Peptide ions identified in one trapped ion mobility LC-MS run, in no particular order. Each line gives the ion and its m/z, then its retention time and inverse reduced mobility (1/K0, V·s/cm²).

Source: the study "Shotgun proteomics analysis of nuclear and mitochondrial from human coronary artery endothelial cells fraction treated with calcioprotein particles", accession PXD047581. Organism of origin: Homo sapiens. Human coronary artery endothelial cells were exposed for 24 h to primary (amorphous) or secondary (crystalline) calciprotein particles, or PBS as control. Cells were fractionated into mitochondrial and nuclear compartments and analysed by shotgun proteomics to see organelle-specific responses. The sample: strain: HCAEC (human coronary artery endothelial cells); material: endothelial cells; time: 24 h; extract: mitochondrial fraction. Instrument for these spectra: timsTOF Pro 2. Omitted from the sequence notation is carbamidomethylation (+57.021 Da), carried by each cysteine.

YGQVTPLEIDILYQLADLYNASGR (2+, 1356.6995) RT 54.2 min; 1/K0 = 1.360
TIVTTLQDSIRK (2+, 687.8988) RT 25.2 min; 1/K0 = 0.966
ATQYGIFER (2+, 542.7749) RT 21.2 min; 1/K0 = 0.863
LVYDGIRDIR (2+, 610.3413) RT 21.7 min; 1/K0 = 0.938
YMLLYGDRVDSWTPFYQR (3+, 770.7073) RT 45.0 min; 1/K0 = 0.912
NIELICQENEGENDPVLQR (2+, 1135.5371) RT 32.9 min; 1/K0 = 1.199
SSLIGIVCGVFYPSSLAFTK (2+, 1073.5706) RT 52.3 min; 1/K0 = 1.234
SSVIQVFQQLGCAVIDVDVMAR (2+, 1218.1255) RT 54.2 min; 1/K0 = 1.272
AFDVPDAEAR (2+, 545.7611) RT 19.4 min; 1/K0 = 0.849
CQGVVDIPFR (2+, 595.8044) RT 31.5 min; 1/K0 = 0.883
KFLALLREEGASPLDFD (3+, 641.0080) RT 43.7 min; 1/K0 = 0.835
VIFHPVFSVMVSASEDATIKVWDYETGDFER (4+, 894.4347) RT 51.7 min; 1/K0 = 1.086
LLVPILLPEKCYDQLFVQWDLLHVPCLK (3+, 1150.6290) RT 53.1 min; 1/K0 = 1.328
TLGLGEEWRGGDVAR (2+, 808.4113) RT 24.8 min; 1/K0 = 1.053
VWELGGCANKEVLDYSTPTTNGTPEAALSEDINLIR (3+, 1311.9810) RT 48.0 min; 1/K0 = 1.176
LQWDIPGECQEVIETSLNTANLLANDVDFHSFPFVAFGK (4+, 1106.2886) RT 54.4 min; 1/K0 = 1.189
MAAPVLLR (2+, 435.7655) RT 26.0 min; 1/K0 = 0.797
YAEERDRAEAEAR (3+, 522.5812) RT 7.4 min; 1/K0 = 0.796
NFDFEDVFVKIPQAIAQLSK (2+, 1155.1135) RT 53.3 min; 1/K0 = 1.286
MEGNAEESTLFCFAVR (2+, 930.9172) RT 42.1 min; 1/K0 = 1.105
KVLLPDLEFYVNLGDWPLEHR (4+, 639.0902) RT 51.2 min; 1/K0 = 0.848
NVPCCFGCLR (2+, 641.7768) RT 22.8 min; 1/K0 = 0.906
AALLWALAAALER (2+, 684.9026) RT 52.8 min; 1/K0 = 1.051
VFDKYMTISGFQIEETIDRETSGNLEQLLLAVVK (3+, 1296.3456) RT 53.7 min; 1/K0 = 1.241
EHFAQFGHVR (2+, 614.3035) RT 10.9 min; 1/K0 = 0.926
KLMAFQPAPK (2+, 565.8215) RT 15.6 min; 1/K0 = 0.888
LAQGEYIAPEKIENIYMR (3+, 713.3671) RT 34.9 min; 1/K0 = 0.880
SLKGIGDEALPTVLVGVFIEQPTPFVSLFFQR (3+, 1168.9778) RT 54.5 min; 1/K0 = 1.128